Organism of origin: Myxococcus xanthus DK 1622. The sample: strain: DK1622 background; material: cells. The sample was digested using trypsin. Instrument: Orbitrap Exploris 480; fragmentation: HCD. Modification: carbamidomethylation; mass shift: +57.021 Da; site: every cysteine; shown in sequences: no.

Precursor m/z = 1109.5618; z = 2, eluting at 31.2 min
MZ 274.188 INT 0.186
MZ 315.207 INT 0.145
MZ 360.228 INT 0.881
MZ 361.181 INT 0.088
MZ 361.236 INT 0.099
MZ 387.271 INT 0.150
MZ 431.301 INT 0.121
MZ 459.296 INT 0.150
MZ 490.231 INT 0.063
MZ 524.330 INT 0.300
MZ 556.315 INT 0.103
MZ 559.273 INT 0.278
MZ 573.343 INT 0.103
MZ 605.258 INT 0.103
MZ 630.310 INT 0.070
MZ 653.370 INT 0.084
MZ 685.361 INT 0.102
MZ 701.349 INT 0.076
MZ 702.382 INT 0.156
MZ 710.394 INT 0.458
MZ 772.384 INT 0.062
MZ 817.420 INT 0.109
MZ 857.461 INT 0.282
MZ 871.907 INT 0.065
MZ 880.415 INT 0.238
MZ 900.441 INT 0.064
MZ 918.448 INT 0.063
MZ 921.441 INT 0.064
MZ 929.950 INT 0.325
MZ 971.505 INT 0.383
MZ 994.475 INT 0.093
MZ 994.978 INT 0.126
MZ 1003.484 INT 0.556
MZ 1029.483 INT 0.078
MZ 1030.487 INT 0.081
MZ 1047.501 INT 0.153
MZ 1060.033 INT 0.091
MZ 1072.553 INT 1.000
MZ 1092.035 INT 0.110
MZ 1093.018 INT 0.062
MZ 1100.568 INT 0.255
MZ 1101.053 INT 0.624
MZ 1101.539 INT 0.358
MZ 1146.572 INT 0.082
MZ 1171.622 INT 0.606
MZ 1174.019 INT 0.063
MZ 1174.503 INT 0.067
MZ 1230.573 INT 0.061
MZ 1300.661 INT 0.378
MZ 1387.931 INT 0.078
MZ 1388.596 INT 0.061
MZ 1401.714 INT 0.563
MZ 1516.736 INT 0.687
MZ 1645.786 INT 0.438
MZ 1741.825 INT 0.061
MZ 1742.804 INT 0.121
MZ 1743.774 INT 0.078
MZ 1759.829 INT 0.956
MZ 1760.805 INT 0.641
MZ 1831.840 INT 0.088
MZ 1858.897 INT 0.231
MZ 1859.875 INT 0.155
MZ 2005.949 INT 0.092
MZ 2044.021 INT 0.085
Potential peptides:
  VLFVNEDTEVTNFGEHLVR [0.99]
PTMs: none
Precursor mass error: +1.1 ppm
Share of listed intensity explained: 79%
Bonds covered: 18 of 18
Protein: 2-oxoisovalerate dehydrogenase complex, E1 component, beta subunit (MXAN_4565, Q1D3P0)
Position in protein: 280-298
Observed mass: 2217.109 Da
Interpreted peaks:
MZ 274.188 INT 0.186 y2
MZ 315.207 INT 0.145 none
MZ 360.228 INT 0.881 b3
MZ 361.181 INT 0.088 none
MZ 361.236 INT 0.099 none
MZ 387.271 INT 0.150 y3
MZ 431.301 INT 0.121 a4
MZ 459.296 INT 0.150 b4
MZ 490.231 INT 0.063 internal FVNE
MZ 524.330 INT 0.300 y4
MZ 556.315 INT 0.103 b5-NH3
MZ 559.273 INT 0.278 none
MZ 573.343 INT 0.103 b5
MZ 605.258 INT 0.103 none
MZ 630.310 INT 0.070 none
MZ 653.370 INT 0.084 y5
MZ 685.361 INT 0.102 b6-NH3
MZ 701.349 INT 0.076 none
MZ 702.382 INT 0.156 b6
MZ 710.394 INT 0.458 y6
MZ 772.384 INT 0.062 none
MZ 817.420 INT 0.109 none
MZ 857.461 INT 0.282 y7
MZ 871.907 INT 0.065 y15-NH3²⁺
MZ 880.415 INT 0.238 y15²⁺
MZ 900.441 INT 0.064 b8-H2O
MZ 918.448 INT 0.063 b8
MZ 921.441 INT 0.064 y16-NH3²⁺
MZ 929.950 INT 0.325 y16²⁺
MZ 971.505 INT 0.383 y8
MZ 994.475 INT 0.093 y17-H2O²⁺
MZ 994.978 INT 0.126 y17-NH3²⁺
MZ 1003.484 INT 0.556 y17²⁺
MZ 1029.483 INT 0.078 b9-H2O
MZ 1030.487 INT 0.081 b9-H2O isotope
MZ 1047.501 INT 0.153 b9
MZ 1060.033 INT 0.091 y18²⁺
MZ 1072.553 INT 1.000 y9
MZ 1092.035 INT 0.110 none
MZ 1093.018 INT 0.062 none
MZ 1100.568 INT 0.255 none
MZ 1101.053 INT 0.624 parent-NH3²⁺
MZ 1101.539 INT 0.358 none
MZ 1146.572 INT 0.082 b10
MZ 1171.622 INT 0.606 y10
MZ 1174.019 INT 0.063 none
MZ 1174.503 INT 0.067 none
MZ 1230.573 INT 0.061 none
MZ 1300.661 INT 0.378 y11
MZ 1387.931 INT 0.078 none
MZ 1388.596 INT 0.061 none
MZ 1401.714 INT 0.563 y12
MZ 1516.736 INT 0.687 y13
MZ 1645.786 INT 0.438 y14
MZ 1741.825 INT 0.061 y15-H2O
MZ 1742.804 INT 0.121 y15-NH3
MZ 1743.774 INT 0.078 none
MZ 1759.829 INT 0.956 y15
MZ 1760.805 INT 0.641 none
MZ 1831.840 INT 0.088 b16
MZ 1858.897 INT 0.231 y16
MZ 1859.875 INT 0.155 none
MZ 2005.949 INT 0.092 y17
MZ 2044.021 INT 0.085 b18